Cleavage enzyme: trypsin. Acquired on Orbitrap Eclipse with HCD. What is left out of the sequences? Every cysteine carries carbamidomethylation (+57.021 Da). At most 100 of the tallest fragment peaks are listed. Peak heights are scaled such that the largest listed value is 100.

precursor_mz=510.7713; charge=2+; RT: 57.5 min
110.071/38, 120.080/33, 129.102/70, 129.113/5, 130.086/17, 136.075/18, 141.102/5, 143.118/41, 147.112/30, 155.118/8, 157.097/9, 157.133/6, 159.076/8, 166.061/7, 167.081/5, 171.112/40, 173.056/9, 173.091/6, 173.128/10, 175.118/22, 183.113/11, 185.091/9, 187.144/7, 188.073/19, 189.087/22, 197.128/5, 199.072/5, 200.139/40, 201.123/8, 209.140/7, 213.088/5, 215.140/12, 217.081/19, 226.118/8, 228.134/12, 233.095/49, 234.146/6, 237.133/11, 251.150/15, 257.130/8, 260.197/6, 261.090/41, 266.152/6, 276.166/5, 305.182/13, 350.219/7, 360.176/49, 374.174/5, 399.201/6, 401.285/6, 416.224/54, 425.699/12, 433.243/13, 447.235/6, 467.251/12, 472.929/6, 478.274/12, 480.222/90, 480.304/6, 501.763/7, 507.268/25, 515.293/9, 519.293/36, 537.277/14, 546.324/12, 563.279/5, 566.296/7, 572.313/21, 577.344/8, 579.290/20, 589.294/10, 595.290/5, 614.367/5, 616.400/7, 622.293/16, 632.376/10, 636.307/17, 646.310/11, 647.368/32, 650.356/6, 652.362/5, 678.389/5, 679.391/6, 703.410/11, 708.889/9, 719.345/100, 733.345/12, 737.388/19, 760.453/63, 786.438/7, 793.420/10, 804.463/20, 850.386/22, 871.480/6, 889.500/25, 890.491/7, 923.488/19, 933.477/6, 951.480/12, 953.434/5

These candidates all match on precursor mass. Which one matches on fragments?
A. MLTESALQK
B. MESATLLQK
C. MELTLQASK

Answer C: MELTLQASK. The counts of b and y ions that match are 3 for A, 4 for B and 10 for C.

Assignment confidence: 0.99
Labelled peaks:
m/z 129.102: y1-H2O
m/z 130.086: y1-NH3
m/z 147.112: y1
m/z 233.095: a2
m/z 234.146: y2
m/z 261.090: b2
m/z 305.182: y3
m/z 374.174: b3
m/z 433.243: y4
m/z 501.763: prec-H2O++
m/z 546.324: y5
m/z 647.368: y6
m/z 760.453: y7
m/z 871.480: y8-H2O
m/z 889.500: y8